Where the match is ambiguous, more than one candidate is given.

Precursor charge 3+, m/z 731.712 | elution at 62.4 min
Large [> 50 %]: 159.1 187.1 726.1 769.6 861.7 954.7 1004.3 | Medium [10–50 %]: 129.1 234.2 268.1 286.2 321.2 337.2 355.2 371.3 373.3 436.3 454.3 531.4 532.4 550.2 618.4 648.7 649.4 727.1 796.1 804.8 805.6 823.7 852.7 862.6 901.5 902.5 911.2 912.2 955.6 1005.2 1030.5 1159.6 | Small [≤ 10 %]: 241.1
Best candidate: CPAEAVTPAGLTKTGAPSPASLGP (0.60)
Observed mass: 2192.114 Da
Ion assignments: 268.1 y(3)-H2O | 286.2 y(3) | 373.3 y(4) | 454.3 b(5)-H2O | 726.1 precursor-H2O³⁺ | 769.6 b(8) | 852.7 y(19)-H2O²⁺ | 861.7 y(19)²⁺ | 911.2 b(20)²⁺ | 954.7 y(11) or b(21)²⁺ | 1030.5 b(23)-H2O²⁺

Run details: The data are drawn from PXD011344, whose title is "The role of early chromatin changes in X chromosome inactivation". Taxonomy: Mus musculus. Recorded for this sample: strain: TX1072 female embryonic stem cell line or derived clone; material: embryonic stem cell nuclear extract; extract: anti-FLAG immunoprecipitation, on-bead digest. Enzymatic digestion was performed using trypsin. Precursors were fragmented using HCD; instrument: Orbitrap Fusion. Fragment tolerance: 0.5 m/z.